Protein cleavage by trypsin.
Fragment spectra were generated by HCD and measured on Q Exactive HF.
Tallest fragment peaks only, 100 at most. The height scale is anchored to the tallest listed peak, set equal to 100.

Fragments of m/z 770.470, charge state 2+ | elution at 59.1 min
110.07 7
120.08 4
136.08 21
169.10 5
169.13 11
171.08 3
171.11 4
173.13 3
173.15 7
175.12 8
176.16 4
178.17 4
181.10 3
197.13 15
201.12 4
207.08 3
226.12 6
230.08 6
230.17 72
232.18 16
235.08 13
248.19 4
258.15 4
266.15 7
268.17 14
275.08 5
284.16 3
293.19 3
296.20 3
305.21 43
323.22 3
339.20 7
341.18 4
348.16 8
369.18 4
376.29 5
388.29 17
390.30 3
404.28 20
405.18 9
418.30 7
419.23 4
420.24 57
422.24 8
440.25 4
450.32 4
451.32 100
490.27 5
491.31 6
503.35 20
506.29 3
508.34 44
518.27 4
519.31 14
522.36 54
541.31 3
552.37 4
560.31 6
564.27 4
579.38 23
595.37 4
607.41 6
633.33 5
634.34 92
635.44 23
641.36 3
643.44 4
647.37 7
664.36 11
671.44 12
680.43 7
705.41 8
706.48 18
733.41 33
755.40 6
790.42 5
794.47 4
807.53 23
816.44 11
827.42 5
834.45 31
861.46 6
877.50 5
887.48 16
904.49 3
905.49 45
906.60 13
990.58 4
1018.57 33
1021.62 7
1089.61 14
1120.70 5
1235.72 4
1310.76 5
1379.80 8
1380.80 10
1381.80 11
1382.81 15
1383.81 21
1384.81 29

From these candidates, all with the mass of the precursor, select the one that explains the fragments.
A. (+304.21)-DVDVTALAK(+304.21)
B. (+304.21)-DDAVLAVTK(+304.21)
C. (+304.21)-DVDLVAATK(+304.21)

Best fit: A

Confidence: 99%
Ion assignments:
173.13	int. VT-28
201.12	int. VT
305.21	tag ion
420.24	b1
451.32	y1
491.31	a2
519.31	b2
522.36	y2
634.34	b3
635.44	y3
705.41	a4
706.48	y4
733.41	b4
807.53	y5
816.44	b5-18
834.45	b5
877.50	a6
887.48	b6-18
905.49	b6
906.60	y6
990.58	a7
1018.57	b7
1021.62	y7
1089.61	b8
1120.70	y8